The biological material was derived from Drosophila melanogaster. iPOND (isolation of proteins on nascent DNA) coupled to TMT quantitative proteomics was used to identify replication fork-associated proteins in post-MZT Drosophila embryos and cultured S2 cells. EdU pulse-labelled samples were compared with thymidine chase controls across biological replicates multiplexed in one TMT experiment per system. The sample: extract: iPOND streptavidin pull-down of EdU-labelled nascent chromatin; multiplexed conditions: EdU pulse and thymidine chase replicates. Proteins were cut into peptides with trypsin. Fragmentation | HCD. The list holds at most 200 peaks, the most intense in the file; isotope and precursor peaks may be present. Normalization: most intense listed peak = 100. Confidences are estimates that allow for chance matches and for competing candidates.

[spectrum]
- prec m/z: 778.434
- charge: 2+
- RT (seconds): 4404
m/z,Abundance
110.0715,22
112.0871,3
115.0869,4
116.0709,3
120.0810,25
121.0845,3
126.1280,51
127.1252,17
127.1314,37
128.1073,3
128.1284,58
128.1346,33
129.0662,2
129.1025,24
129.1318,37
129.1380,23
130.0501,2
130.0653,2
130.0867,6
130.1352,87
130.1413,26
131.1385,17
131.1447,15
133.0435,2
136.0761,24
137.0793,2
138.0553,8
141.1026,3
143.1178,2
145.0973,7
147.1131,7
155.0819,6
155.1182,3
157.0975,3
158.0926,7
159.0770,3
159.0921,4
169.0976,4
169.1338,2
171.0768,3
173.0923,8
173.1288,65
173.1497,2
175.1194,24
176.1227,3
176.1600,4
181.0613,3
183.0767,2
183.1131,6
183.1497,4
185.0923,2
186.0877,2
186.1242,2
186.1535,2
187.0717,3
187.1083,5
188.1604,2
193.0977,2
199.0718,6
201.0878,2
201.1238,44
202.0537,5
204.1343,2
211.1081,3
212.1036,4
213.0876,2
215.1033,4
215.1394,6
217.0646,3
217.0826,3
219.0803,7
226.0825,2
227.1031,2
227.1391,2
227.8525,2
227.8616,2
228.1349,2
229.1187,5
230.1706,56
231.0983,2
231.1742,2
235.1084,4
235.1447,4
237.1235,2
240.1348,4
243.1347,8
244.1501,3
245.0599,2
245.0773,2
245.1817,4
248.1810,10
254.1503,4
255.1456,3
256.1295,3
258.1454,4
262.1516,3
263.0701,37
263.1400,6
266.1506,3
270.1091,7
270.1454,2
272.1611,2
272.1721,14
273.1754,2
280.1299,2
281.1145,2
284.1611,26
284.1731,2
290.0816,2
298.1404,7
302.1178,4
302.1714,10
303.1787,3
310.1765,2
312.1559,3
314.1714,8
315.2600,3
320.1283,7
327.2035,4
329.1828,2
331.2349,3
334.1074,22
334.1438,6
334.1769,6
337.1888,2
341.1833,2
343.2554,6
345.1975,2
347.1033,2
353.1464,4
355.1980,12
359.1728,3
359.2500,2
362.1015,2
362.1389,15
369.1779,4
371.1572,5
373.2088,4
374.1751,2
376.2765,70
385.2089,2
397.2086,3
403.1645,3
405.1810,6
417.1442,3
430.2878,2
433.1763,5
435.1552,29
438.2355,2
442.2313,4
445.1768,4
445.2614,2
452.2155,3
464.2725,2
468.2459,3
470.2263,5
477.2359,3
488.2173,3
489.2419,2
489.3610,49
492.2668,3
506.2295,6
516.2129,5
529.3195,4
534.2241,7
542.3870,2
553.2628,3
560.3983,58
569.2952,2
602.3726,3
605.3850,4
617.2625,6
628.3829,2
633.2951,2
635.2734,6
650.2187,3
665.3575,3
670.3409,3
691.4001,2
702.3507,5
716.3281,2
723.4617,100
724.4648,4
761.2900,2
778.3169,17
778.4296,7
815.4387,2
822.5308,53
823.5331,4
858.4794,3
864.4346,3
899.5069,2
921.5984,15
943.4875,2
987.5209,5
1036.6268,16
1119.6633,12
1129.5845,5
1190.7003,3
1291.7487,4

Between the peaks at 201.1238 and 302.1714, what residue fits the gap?
For a gap of 101.0476, the match is threonine (T), with residue mass 101.0477.

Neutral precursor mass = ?
1554.853 Da, the result of (m/z minus 1.00728) times 2.

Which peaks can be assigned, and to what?
376.2765 = y1 +K(+229.16), 489.3610 = y2 +L, 560.3983 = y3 +A, 723.4617 = y4 +Y, 822.5308 = y5 +V, 921.5984 = y6 +V, 1036.6268 = y7 +D, 201.1238 = b2 +TV, 302.1714 = b3 +T, 373.2088 = b4 +A, 635.2734 = b6 +M(+15.99)D, 359.2500 = y1-NH3, 542.3870 = y3-H2O, 1119.6633 = y8-CH4SO, 1190.7003 = y9-CH4SO, 1291.7487 = y10-CH4SO, 183.1131 = b2-H2O, 284.1611 = b3-H2O, 355.1980 = b4-H2O, 617.2625 = b6-H2O, 670.3409 = b7-CH4SO, 716.3281 = b7-H2O, 173.1288 = a2, 145.0973 = int. TA-CO, 155.0819 = int. TA-H2O, 173.0923 = int. TA, 187.1083 = int. DV-CO, 215.1033 = int. DV, 219.0803 = int. AM(+15.99), 235.1084 = int. YA, 235.1447 = int. VY-CO, 254.1503 = int. VTA-H2O, 263.0701 = int. M(+15.99)D, 263.1400 = int. VY, 272.1611 = int. VTA, 302.1178 = int. TAM(+15.99)-H2O, 314.1714 = int. DVV, 320.1283 = int. TAM(+15.99), 334.1074 = int. AM(+15.99)D, 334.1769 = int. VYA, 362.1389 = int. M(+15.99)DV, 433.1763 = int. AM(+15.99)DV, 435.1552 = int. TAM(+15.99)D, 477.2359 = int. DVVY, 136.0761 = imm Y, 230.1706 = cleaved tag, 126.1280 = tag reporter, 127.1252 = tag reporter, 127.1314 = tag reporter, 128.1284 = tag reporter, 128.1346 = tag reporter, 129.1318 = tag reporter, 129.1380 = tag reporter, 130.1352 = tag reporter, 130.1413 = tag reporter, 131.1385 = tag reporter, 131.1447 = tag reporter, 137.0793 = imm Y 13C, 231.1742 = cleaved tag 13C, 724.4648 = y4 13C, 823.5331 = y5 13C

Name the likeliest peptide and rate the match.
TVTAM(+15.99)DVVYALK(+229.16)
ID confidence: 99%
Other possibilities: -

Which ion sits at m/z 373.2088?
The ion at m/z 373.2088 is b4, corresponding to the first 4 residues (TVTA), charge 1+.

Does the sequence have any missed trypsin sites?
None.

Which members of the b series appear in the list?
b2, b3, b4 and b6.